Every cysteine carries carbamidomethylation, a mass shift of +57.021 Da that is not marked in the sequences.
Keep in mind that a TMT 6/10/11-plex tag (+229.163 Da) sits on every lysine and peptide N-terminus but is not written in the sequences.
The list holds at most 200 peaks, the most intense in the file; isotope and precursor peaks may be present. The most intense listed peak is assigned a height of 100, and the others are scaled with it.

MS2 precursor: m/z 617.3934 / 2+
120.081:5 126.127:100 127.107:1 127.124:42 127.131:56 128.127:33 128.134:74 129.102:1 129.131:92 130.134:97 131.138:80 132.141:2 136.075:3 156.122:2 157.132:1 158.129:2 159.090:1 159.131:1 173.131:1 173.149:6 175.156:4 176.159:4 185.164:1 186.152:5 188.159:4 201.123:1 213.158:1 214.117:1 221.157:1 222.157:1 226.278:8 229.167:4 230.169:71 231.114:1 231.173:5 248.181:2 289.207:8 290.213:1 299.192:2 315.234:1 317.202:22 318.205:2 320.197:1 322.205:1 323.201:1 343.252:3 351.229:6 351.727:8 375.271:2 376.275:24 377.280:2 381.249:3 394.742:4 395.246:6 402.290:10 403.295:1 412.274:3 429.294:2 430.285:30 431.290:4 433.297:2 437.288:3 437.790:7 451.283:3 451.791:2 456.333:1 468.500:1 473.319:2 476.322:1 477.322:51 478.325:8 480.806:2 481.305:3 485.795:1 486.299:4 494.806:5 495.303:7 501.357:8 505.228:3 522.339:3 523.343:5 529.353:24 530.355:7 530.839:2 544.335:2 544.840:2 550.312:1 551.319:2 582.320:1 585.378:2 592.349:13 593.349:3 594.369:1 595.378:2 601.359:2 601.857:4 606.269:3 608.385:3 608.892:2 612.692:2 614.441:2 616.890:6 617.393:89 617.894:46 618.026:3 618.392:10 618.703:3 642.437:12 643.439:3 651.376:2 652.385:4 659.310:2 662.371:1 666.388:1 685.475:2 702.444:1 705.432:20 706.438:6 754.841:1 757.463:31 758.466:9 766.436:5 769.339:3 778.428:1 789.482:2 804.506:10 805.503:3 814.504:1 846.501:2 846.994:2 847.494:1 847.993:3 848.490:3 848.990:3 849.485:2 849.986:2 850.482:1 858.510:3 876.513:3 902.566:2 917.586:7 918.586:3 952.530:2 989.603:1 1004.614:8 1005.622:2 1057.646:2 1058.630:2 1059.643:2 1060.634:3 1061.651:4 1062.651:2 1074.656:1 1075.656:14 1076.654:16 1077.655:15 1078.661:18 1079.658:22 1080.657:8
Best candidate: SLVLDTK
Certainty: 99%
PTMs: only the fixed ones
Formula: C50[13C]8H102N10[15N]2O16
Theoretical neutral mass: 1232.7746 Da
Intensity explained: 75%
From protein: Leukotriene A-4 hydrolase (LTA4H, P09960)
Protein positions: 52-58
Observed mass: 1232.772 Da
Order not fixed by the main ion series: none
Peak assignments: 376.275 y1, 477.322 y2, 592.349 y3, 705.432 y4, 804.506 y5, 917.586 y6, 317.202 b1, 430.285 b2, 529.353 b3, 642.437 b4, 757.463 b5, 858.510 b6, 412.274 b2-H2O, 289.207 a1, 402.290 a2, 501.357 a3, 614.441 a4, 608.385 p-H2O²⁺, 617.393 p²⁺, 185.164 int(LV-CO), 213.158 int(LV), 230.169 whole tag, 126.127 reporter, 127.124 reporter, 127.131 reporter, 128.127 reporter, 128.134 reporter, 129.131 reporter, 130.134 reporter, 131.138 reporter, 132.141 reporter M+1, 231.173 whole tag M+1, 290.213 a1 M+1, 318.205 b1 M+1, 377.280 y1 M+1, 403.295 a2 M+1, 431.290 b2 M+1, 478.325 y2 M+1, 530.355 b3 M+1, 593.349 y3 M+1, 608.892 p-H2O²⁺ M+1, 617.894 p²⁺ M+1, 618.392 p²⁺ M+2, 643.439 b4 M+1, 706.438 y4 M+1, 758.466 b5 M+1, 805.503 y5 M+1, 918.586 y6 M+1

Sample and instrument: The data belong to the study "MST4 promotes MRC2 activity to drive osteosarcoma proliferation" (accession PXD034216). The sample material stems from Homo sapiens. Sample details: strain: SaOS-2; material: osteosarcoma cells; tmt mix: MST4 overexpression and empty vector control, three replicates each. The protein sample was treated with trypsin for digestion. Measured on Orbitrap Fusion (HCD).